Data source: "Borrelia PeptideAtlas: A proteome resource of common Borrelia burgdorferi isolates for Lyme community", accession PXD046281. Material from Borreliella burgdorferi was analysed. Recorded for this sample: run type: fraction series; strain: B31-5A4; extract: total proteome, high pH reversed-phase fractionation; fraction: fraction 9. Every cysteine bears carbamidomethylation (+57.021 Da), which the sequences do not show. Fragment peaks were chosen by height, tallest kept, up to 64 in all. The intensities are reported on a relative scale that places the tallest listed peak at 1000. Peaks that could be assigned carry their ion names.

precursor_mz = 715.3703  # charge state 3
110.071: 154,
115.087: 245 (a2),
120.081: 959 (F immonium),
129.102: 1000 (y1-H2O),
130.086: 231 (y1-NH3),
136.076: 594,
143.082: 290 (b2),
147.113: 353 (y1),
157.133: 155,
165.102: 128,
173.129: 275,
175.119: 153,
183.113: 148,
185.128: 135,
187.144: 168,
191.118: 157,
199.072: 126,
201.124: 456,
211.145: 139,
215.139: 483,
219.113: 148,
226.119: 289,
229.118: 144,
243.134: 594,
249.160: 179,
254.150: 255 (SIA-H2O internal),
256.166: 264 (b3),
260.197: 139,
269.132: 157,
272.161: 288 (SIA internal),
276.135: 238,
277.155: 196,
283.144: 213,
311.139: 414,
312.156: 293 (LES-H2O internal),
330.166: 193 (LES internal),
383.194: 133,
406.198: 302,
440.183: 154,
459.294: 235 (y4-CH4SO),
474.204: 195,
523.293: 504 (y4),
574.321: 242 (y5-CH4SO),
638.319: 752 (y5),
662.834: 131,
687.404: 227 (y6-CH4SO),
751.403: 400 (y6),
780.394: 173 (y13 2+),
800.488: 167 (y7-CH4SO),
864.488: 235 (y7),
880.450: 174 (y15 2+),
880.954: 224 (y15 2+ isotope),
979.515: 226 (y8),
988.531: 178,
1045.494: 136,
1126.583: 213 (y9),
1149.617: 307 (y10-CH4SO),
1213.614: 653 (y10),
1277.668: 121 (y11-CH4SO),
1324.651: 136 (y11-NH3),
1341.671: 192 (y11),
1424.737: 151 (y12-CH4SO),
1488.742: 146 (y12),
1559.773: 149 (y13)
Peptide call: AALESIAFQSFDILN[Deamidated]TM[Oxidation]KK (confident, 99%)
Elemental formula: C96H154N22O31S
Precursor mass error: +0.9 ppm
Matched intensity: 58%
Measured neutral mass: 2143.089 Da
Residues whose order the peaks leave open: S5-I6, T16-K18